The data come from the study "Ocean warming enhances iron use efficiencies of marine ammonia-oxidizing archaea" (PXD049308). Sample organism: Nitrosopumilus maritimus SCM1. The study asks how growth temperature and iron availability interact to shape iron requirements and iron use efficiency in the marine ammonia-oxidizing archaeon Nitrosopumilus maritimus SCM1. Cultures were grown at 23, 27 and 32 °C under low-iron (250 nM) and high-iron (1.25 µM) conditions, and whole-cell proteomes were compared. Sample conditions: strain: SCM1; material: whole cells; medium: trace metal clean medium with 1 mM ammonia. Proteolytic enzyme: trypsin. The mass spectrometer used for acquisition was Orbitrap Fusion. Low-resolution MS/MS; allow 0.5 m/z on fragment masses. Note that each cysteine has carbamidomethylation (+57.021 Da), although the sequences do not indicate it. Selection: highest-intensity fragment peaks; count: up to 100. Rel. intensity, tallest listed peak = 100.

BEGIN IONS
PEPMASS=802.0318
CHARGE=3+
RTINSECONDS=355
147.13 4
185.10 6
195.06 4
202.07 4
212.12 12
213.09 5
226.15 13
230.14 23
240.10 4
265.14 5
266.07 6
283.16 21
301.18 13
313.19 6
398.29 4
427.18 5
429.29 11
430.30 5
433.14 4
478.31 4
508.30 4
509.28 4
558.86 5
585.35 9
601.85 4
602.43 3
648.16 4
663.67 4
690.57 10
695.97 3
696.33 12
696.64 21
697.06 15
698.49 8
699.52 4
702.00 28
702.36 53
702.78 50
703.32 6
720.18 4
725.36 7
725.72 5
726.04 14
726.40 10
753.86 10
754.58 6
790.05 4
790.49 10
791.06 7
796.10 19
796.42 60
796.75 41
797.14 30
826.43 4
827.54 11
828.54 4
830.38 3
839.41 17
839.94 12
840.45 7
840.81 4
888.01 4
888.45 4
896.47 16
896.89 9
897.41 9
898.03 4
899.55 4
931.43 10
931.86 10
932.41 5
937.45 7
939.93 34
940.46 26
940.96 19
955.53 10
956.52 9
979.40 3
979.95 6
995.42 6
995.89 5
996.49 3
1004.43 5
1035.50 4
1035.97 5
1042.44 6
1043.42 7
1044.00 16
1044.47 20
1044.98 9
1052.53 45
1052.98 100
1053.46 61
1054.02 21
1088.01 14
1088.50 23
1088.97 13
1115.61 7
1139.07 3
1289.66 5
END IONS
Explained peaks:
147.13	y1
429.29	y4
585.35	y5
698.49	y6
827.54	y7
839.41	y16^2+
896.47	y17^2+
939.93	y18^2+
1052.53	y20^2+
702.36	y20^3+
1088.01	y21^2+
230.14	b2
301.18	b3
398.29	b4
212.12	b2-H2O
283.16	b3-H2O
508.30	b5-H2O
509.28	b5-NH3
202.07	a2
753.86	y14^2+ or b15^2+
955.53	y9 or b10
796.42	parent-H2O^3+
699.52	y6 iso1
828.54	y7 iso1
Rank 1: QTAPQSNGNGCSSCGAELRPNAK (0.99)
Chemical formula: C93H154N34O37S2; Monoisotopic mass: 2403.0656 Da; Share of listed intensity explained: 31%; Bonds covered: 11 of 22; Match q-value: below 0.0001; Protein match: Zinc-ribbon domain-containing protein (Nmar_0212, A9A2Y0); Stretches of unproven order: Q1-T2, G8-A16, P20-A22